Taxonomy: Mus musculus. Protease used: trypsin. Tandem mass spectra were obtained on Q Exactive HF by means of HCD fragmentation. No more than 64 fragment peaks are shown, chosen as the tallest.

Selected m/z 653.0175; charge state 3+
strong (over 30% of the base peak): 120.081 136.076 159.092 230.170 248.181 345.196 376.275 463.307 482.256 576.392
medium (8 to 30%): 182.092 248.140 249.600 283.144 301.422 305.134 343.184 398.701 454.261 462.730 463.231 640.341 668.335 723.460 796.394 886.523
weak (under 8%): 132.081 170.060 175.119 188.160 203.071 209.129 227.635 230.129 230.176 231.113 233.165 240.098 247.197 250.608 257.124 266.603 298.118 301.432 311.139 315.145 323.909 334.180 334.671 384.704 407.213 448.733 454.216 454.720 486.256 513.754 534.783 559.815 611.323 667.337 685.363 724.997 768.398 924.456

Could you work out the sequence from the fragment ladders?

A precursor at m/z 653.0175 with charge 3+ means a neutral mass of 1956.031 Da.

For the y series, read from the C-terminus and start from water plus a proton (19.018):
y1 376.275: +357.257 = K(+229.16)
y2 463.307: +87.032 = S
y3 576.392: +113.085 = L/I
y4 723.460: +147.068 = F
y5 886.523: +163.063 = Y
Gap between the last y ion and the whole peptide (MH+): 1070.51 = a gap, not read here

b ladder, read from the N-terminal end, beginning with a proton (1.007):
b1 345.196: +344.189 = D with the terminal +229.16
b2 482.256: +137.060 = H
b3 668.335: +186.079 = W
b4 796.394: +128.059 = Q
b5 924.456: +128.062 = Q

b 924.456 plus y 886.523 differs from the neutral mass plus two protons by 147.07 = F

The matched peptide is [+229.1629]-DHWQQFYFLSK[+229.1629], calculated mass 1956.030 Da. The masses do not tell L from I, so that choice is not read from the ladders.

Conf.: confident, 99%
Peaks accounted for:
159.092 W immonium
482.256 b_2
230.170 cleaved tag
463.307 y_2
120.081 F immonium
345.196 b_1
136.076 Y immonium
576.392 y_3
376.275 y_1
398.701 b_4++
668.335 b_3
454.261 a_2
796.394 b_4
723.460 y_4
463.231 b_5++ isotope
462.730 b_5++
640.341 a_3
283.144 internal FY-CO
886.523 y_5
334.671 b_3++
315.145 internal WQ
768.398 a_4
311.139 internal FY
924.456 b_5
257.124 internal QQ
454.720 b_5-NH3++ isotope
454.216 b_5-NH3++